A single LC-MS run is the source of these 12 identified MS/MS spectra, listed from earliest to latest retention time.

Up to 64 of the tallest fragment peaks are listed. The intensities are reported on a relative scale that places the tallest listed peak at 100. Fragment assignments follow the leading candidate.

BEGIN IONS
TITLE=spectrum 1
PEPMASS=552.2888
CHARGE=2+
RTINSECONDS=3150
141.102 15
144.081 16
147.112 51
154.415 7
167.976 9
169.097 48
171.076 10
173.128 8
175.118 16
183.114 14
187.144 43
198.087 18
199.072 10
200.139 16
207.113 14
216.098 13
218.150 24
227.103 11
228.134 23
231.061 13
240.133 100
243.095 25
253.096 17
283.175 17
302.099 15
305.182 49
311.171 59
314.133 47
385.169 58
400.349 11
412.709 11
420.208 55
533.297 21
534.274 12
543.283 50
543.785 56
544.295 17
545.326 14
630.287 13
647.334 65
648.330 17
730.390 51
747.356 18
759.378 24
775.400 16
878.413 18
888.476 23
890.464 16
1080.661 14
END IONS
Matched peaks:
147.112,y1
198.087,b2-H2O
199.072,b2-NH3
200.139,y2-H2O
216.098,b2
218.150,y2
305.182,y3
311.171,b3-H2O
420.208,y4
533.297,y5
543.283,p-H2O 2+
543.785,p-H2O 2+ M+1
647.334,y6
775.400,y7
888.476,y8
Matches:
1. QSLQNLDSAK, 99%

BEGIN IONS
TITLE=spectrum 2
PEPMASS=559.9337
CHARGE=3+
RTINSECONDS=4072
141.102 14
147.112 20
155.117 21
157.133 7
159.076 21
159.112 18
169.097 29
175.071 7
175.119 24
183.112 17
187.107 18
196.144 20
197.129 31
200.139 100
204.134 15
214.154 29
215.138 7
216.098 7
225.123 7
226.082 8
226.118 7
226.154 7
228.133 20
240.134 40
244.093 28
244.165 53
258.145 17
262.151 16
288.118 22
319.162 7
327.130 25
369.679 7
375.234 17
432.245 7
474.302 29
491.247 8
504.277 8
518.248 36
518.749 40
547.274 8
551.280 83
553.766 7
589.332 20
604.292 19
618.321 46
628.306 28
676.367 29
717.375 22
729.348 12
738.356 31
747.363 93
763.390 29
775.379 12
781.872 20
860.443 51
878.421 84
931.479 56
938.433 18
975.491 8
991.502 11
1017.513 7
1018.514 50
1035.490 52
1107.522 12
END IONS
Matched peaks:
147.112,y1
200.139,a2
228.133,b2
491.247,y5
518.248,y9 2+
518.749,y9 2+ M+1
553.766,y10 2+
604.292,y11 2+
628.306,y6
775.379,y7
938.433,y8
1035.490,y9
Matches:
1. NINETAPYFHDASAK, 99%
Probably mixed in: QIDSSDVLSR, charge 2, m/z 560.29; its peaks: y1 175.119, y2 262.151, y3 375.234, y4 474.302, y5 589.332, y6 676.367, y7 763.390, y8 878.421, y9 991.502

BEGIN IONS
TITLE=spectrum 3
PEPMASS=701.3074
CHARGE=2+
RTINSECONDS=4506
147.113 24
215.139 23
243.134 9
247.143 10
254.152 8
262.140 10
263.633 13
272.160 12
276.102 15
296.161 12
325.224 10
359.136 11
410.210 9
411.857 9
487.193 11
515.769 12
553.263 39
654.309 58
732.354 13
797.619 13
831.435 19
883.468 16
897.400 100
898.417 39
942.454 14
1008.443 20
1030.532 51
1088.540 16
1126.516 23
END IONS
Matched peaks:
147.113,y1
262.140,y2
276.102,b3
359.136,b4-H2O
487.193,b5-H2O
553.263,y5
654.309,y6
1008.443,y9-NH3
1126.516,y10
Matches:
1. AGM[Oxidation]TQGWTGSFDK, 99%

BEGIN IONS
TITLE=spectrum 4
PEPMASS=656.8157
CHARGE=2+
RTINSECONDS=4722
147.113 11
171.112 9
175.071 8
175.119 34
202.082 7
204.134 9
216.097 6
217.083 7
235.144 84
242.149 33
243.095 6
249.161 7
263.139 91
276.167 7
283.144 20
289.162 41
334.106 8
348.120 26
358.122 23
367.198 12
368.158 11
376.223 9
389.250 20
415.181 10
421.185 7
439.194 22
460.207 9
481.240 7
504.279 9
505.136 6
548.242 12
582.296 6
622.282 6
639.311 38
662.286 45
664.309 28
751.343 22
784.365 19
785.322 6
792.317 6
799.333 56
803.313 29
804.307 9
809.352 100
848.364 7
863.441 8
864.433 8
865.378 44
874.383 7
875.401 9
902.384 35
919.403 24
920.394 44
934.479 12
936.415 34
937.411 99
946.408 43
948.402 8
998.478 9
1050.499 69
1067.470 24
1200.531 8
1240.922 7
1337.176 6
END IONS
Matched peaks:
175.119,y1
202.082,int. NS
235.144,a2
242.149,int. IQ
263.139,b2
289.162,y2
376.223,b3
460.207,y8-H2O 2+
504.279,b4
548.242,y5
662.286,y6
809.352,y7
919.403,y8-H2O
937.411,y8
1050.499,y9
Matches:
1. VYIQFNSGDNR, 99%
Probably mixed in: DSYFC[Carbamidomethyl]GTNYGK, charge 2, m/z 656.27; its peaks: y1 147.113, y2 204.134, y3 367.198, y4 481.240, y6 639.311, y8 946.408

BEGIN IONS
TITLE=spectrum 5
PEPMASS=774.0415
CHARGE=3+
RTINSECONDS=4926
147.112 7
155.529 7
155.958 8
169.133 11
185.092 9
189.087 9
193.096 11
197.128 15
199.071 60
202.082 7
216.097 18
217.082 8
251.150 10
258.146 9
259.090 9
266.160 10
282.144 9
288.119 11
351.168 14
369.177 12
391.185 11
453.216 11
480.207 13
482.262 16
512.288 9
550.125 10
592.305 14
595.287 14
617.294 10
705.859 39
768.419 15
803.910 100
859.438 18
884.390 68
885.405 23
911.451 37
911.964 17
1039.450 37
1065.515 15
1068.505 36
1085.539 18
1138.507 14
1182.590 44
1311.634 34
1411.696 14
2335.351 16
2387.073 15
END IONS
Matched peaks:
147.112,y1
259.090,b2
266.160,y2-H2O
705.859,y12 2+
768.419,y6
1039.450,b8
1068.505,y9-NH3
1085.539,y9
1138.507,b9
1182.590,y10
Matches:
1. EEINHWTEVPSETYAHLHK, 90%

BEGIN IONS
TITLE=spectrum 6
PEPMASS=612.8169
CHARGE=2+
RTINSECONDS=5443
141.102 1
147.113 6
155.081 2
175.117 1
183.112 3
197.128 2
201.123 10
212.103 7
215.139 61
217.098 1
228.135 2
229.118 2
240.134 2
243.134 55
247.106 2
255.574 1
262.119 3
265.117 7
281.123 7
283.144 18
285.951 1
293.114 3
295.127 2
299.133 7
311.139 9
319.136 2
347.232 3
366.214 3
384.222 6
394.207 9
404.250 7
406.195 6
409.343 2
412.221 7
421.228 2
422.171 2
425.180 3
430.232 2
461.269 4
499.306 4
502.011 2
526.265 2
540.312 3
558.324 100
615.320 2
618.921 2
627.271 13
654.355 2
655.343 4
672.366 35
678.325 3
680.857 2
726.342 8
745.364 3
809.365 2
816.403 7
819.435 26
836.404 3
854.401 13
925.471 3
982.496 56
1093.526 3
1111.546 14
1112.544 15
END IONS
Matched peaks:
147.113,y1
155.081,int. PG
183.112,int. SI-H2O
201.123,int. SI
212.103,int. NP
215.139,a2
243.134,b2
262.119,int. FN
265.117,int. EY-CO
283.144,int. YF-CO
293.114,int. EY
299.133,int. PGGS
311.139,int. YF
347.232,y3
404.250,y4
406.195,b3
412.221,int. PGGSI
425.180,int. YFN
461.269,y5
540.312,y6-H2O
558.324,y6
654.355,y7-H2O
655.343,y7-NH3
672.366,y7
819.435,y8
982.496,y9
1093.526,y10-H2O
1111.546,y10
1112.544,y10 M+1
Matches:
1. IEYFNPGGSIK, 99%

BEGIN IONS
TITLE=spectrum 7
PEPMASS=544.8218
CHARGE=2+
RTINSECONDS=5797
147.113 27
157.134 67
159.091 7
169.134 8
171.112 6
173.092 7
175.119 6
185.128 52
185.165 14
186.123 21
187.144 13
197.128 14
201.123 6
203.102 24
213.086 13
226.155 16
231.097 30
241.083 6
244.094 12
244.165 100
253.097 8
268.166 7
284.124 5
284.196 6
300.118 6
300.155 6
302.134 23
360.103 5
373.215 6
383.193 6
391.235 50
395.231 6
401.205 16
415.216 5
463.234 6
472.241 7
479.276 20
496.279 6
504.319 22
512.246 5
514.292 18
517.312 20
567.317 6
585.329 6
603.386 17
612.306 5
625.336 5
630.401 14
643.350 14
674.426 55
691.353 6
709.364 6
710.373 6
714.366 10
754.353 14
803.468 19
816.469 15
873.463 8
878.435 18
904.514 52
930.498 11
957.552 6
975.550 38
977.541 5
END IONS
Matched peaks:
147.113,y1
157.134,a2
171.112,int. AV
173.092,int. AT
185.128,b2
203.102,int. TE-CO
213.086,int. TE-H2O
226.155,y2-H2O
231.097,int. TE
244.165,y2
268.166,b3-H2O
284.124,int. ATE-H2O
284.196,int. AVL
300.155,int. EAV
302.134,int. ATE
391.235,y3
401.205,int. TEAV
415.216,b4
479.276,y9-H2O 2+
504.319,y4
567.317,b6-H2O
585.329,b6
603.386,y5
674.426,y6
803.468,y7
904.514,y8
975.550,y9
Matches:
1. IATEAVLFPK, 99%

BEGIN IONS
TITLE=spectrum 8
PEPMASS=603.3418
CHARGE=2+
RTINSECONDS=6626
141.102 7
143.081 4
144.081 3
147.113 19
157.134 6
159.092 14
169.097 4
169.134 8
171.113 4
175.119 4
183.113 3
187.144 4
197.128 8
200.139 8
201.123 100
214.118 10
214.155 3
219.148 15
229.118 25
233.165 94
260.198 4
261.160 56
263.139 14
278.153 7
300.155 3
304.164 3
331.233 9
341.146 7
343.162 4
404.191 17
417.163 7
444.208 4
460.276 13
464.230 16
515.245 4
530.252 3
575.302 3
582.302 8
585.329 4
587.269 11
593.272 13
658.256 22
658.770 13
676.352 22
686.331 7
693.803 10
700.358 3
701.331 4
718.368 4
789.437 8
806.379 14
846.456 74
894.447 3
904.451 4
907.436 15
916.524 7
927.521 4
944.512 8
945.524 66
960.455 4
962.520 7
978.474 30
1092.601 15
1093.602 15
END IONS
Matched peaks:
147.113,y1
171.113,int. GL
233.165,a2
260.198,y2
261.160,b2
304.164,int. FVG
331.233,y3
417.163,int. TDEA
460.276,y4
575.302,y5
676.352,y6
789.437,y7
846.456,y8
927.521,y9-H2O
945.524,y9
1092.601,y10
1093.602,y10 M+1
Matches:
1. IFVGLTDEALK, 99%
Probably mixed in: DIATNVEWMK, charge 2, m/z 603.79; its peaks: b2 229.118, y2 278.153, b3 300.155, y3 464.230, b5 515.245, y4 593.272, y7 907.436, y8 978.474

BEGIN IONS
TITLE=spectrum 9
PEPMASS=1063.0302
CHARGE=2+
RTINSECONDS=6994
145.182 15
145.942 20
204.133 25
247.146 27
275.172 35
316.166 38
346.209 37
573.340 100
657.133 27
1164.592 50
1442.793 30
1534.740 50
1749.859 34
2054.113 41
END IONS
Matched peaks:
204.133,y2
247.146,b2
275.172,y3
316.166,b3-H2O
346.209,y4
573.340,y6
1164.592,y11
1534.740,y15
Matches:
1. VFSVSAGANQEDAYINIAAGK, 90%

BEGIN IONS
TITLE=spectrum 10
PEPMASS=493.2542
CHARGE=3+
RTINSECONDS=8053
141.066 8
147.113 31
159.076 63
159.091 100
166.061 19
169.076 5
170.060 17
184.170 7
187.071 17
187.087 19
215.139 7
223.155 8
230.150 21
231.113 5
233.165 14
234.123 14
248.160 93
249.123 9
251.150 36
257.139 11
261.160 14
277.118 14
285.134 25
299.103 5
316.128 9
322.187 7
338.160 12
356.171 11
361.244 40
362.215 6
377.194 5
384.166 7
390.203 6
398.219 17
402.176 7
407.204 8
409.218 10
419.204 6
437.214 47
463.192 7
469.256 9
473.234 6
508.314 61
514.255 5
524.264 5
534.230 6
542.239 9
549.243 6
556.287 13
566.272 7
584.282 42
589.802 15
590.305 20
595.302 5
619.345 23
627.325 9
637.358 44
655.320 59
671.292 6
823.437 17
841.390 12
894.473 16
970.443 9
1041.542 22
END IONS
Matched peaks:
147.113,y1
159.076,a2
159.091,imm. W
187.071,b2
215.139,int. LT
223.155,int. IH-CO
230.150,y2-H2O
233.165,int. FL-CO
248.160,y2
249.123,int. EF-CO
251.150,int. IH
257.139,int. HF-CO
261.160,int. FL
277.118,int. EF
285.134,int. HF
316.128,int. WE
322.187,int. AIH
356.171,int. HFA
361.244,y3
390.203,int. EFL
398.219,int. IHF
409.218,a4
419.204,b4-H2O
437.214,b4
469.256,int. AIHF
508.314,y4
556.287,a5
566.272,b5-H2O
584.282,b5
589.802,y9 2+
590.305,y9 2+ M+1
619.345,y5-H2O
627.325,a6
637.358,y5
655.320,b6
823.437,y6
894.473,y7
970.443,b8
1041.542,y8
Matches:
1. DAIHFAWEFLTK, 99%

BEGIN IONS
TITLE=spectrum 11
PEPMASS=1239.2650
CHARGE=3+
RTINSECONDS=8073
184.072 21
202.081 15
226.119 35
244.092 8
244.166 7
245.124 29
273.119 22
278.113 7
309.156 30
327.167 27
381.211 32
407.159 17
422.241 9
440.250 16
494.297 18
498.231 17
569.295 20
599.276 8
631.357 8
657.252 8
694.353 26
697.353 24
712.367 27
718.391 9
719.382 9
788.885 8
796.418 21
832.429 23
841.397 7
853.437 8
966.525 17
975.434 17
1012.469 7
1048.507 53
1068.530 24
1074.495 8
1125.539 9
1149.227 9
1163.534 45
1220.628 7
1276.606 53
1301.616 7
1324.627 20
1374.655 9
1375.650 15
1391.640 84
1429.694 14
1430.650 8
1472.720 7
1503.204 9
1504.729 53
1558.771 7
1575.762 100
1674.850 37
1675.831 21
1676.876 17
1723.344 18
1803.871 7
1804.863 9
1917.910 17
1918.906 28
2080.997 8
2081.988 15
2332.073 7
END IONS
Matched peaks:
184.072,b3-H2O
202.081,b3
226.119,int. PQ
244.092,int. NE
245.124,a4
273.119,b4
278.113,int. YN
309.156,int. PQT-H2O
327.167,int. PQT
381.211,y3
407.159,int. YNE
440.250,int. PQTI
494.297,y4
498.231,b6
569.295,int. PQTIE
599.276,b7
631.357,y5
694.353,b8-H2O
697.353,int. PQTIEQ
712.367,b8
718.391,y6
832.429,y7
841.397,b9
1048.507,y9
1068.530,b11
1125.539,b12
1163.534,y10
1220.628,b13-H2O
1276.606,y11
1324.627,y23 2+
1391.640,y12
1429.694,y25-NH3 2+
1472.720,b15
1504.729,y13
1575.762,y14
1674.850,y15
1803.871,y16
1804.863,y16 M+1
1917.910,y17
1918.906,y17 M+1
2080.997,y18
2081.988,y18 M+1
Matches:
1. GSGAPQTIEQVGIFSYYNEVALDLDSENSHLSFK, 99%

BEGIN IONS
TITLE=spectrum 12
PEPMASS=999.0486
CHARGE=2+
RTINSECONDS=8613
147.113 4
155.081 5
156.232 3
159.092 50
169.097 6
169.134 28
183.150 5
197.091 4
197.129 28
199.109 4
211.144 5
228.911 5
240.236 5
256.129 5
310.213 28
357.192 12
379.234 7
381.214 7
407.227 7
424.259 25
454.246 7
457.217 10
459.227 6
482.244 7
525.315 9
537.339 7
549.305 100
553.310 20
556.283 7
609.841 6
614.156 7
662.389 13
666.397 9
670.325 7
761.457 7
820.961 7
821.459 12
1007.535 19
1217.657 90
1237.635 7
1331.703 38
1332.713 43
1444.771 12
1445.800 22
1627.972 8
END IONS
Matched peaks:
147.113,y1
159.092,imm. W
169.097,int. PA
169.134,int. PV-CO
183.150,int. PL-CO
197.129,int. PV
211.144,int. PL
256.129,int. PAS
310.213,int. PVL
357.192,b3
381.214,y3
424.259,int. PVLN
454.246,b4
459.227,int. LMDV
525.315,a5
549.305,y5
553.310,b5
556.283,int. PLMDV
662.389,y6
666.397,b6
761.457,y7
820.961,y15 2+
821.459,y15 2+ M+1
1007.535,y9
1217.657,y11
1331.703,y12
1332.713,y12 M+1
1444.771,y13
Matches:
1. IGWPVLNPLMDVLPASFK, 99%

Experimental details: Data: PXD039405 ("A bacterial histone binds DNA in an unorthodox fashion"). Recorded for this sample: organism: Bdellovibrio bacteriovorus; material: cells; extract: whole cell extract; method: Q Exactive, HCD, 120 min gradient. Digestion protease: trypsin. Ions fragmented via HCD.